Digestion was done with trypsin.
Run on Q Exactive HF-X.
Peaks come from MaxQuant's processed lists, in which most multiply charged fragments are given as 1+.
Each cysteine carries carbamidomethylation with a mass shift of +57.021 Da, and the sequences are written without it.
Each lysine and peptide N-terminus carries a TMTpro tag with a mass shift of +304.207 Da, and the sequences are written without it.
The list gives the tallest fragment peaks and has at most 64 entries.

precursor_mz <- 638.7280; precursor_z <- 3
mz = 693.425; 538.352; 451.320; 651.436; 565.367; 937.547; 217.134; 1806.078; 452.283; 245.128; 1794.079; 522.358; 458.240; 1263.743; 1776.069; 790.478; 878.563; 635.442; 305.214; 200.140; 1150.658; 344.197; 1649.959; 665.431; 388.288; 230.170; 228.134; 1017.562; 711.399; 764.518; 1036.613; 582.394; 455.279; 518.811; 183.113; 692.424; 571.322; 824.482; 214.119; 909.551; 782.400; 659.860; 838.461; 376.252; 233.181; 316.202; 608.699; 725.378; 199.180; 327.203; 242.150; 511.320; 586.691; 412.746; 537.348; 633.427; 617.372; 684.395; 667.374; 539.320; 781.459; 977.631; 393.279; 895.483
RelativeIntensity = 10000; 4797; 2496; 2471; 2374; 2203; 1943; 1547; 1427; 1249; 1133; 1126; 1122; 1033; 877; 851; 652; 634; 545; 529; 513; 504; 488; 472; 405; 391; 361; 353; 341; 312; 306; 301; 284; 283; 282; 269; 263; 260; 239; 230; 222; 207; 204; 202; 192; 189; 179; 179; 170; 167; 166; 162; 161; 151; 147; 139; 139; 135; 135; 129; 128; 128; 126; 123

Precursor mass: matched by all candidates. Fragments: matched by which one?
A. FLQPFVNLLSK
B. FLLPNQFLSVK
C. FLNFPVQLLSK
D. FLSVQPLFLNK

Answer: A
Looking at matched b and y ions, we get 14 for A, 3 for B, 8 for C and 3 for D.

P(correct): 0.99
Explained peaks: 200.140 (int. NL-CO), 214.119 (int. VN), 217.134 (int. PF-CO), 228.134 (int. NL), 242.150 (int. LQ), 245.128 (int. PF), 305.214 (tag ion), 327.203 (int. VNL), 344.197 (int. PFV), 451.320 (y1), 452.283 (b1), 458.240 (int. PFVN), 538.352 (y2), 565.367 (b2), 571.322 (int. PFVNL), 633.427 (y3-H2O), 651.436 (y3), 665.431 (a3), 693.425 (b3), 764.518 (y4), 790.478 (b4), 878.563 (y5), 909.551 (a5), 937.547 (b5), 977.631 (y6), 1036.613 (b6), 1150.658 (b7), 1263.743 (b8)